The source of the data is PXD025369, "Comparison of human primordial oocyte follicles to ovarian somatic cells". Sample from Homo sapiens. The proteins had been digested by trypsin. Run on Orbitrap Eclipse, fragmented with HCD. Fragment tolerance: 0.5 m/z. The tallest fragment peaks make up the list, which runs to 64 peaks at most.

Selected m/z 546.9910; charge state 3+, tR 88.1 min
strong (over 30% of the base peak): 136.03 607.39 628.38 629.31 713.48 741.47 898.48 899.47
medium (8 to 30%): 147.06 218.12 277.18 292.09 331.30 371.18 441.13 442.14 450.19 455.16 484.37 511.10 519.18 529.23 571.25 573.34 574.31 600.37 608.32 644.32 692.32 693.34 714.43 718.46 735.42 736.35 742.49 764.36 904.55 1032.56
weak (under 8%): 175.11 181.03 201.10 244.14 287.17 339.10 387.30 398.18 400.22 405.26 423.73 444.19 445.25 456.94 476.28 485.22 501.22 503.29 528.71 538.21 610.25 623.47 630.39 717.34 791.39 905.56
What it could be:
- RLTLSGIYQYIIAK (confidence 0.99)
Elemental formula: C77H127N19O20; Precursor error: +0.4 ppm; Bond coverage: 9 of 13; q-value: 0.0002; From protein: Forkhead box protein L2 (FOXL2, P58012); Taxon: Homo sapiens; Precursor neutral mass: 1637.951 Da
Ion assignments: imm(Y) 136.03, y1 147.06, y2-NH3 201.10, y2 218.12, y3 331.30, b3 or b7²⁺ 371.18, y7²⁺ 450.19, b4 484.37, b5 571.25, a6 600.37, y5 607.39, y5 M+1 608.32, b6 628.38, b6 M+1 629.31, y6-H2O 717.34, y6-NH3 718.46, y6 735.42, y6 M+1 736.35, b7 741.47, b7 M+1 742.49, y7 898.48, y7 M+1 899.47, b8 904.55, b8 M+1 905.56, b9 1032.56